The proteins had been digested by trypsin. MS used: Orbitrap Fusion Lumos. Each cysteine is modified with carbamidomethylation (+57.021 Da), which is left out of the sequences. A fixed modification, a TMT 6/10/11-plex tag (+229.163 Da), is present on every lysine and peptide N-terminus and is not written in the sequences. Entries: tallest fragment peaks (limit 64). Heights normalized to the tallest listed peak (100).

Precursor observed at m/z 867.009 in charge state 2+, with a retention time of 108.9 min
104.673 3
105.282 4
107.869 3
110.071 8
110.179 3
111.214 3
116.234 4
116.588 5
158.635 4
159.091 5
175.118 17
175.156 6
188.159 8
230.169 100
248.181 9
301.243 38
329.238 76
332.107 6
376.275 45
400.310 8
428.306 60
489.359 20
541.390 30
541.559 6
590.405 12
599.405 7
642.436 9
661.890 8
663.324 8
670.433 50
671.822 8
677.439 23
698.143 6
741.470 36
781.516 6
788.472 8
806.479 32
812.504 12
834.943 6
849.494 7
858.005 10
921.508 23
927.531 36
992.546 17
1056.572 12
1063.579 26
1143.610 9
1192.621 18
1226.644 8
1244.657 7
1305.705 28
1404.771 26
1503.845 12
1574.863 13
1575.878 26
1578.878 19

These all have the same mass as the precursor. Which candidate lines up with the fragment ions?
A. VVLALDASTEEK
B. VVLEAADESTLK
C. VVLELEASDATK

B

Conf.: 99%
Interpreted peaks: 230.17 (tag ion) | 301.24 (a1) | 329.24 (b1) | 332.11 (internal-DES) | 376.28 (y1) | 400.31 (a2) | 428.31 (b2) | 489.36 (y2) | 541.39 (b3) | 590.41 (y3) | 642.44 (a4) | 670.43 (b4) | 677.44 (y4) | 741.47 (b5) | 788.47 (y5-H2O) | 806.48 (y5) | 812.50 (b6) | 858.01 (prec-H2O(2+)) | 921.51 (y6) | 927.53 (b7) | 992.55 (y7) | 1056.57 (b8) | 1063.58 (y8) | 1143.61 (b9) | 1192.62 (y9) | 1226.64 (b10-H2O) | 1244.66 (b10) | 1305.71 (y10) | 1404.77 (y11)